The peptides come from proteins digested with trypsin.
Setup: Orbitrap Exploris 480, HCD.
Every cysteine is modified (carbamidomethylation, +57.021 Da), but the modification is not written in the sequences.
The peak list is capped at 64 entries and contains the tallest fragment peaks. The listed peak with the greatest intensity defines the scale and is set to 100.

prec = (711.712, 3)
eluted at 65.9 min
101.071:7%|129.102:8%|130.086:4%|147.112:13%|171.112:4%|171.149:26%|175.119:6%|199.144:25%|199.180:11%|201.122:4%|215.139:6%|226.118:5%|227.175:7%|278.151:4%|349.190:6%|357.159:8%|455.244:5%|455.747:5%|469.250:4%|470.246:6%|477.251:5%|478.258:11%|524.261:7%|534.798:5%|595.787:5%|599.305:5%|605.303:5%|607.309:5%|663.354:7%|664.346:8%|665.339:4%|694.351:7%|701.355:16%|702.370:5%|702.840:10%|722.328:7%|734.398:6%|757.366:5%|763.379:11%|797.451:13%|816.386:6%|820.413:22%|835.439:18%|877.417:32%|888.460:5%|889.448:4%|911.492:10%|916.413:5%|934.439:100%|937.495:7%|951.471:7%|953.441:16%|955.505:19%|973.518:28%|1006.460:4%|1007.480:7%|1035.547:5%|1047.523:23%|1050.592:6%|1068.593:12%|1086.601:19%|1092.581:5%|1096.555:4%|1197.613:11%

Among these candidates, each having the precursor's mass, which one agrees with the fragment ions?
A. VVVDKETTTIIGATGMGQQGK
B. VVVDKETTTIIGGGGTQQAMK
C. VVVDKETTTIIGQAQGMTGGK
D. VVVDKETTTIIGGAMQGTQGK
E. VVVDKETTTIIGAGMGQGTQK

Answer: B
b and y ions that find a matching peak: 8 for A, 13 for B, 8 for C, 9 for D and 8 for E.

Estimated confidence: secure
Fragment ions: 147.11 y1; 278.15 y2; 349.19 y3; 477.25 y4; 605.30 y5; 763.38 y7; 877.42 y9; 934.44 y10; 1047.52 y11; 524.26 y11++; 199.14 b2; 973.52 b9; 1086.60 b10; 129.10 y1-H2O; 130.09 y1-NH3; 955.51 b9-H2O; 478.26 b9-H2O++; 1068.59 b10-H2O; 534.80 b10-H2O++; 171.15 a2; 171.11 internal IG; 199.18 internal II-CO; 215.14 internal TI; 227.18 internal II; 101.07 Imm-Q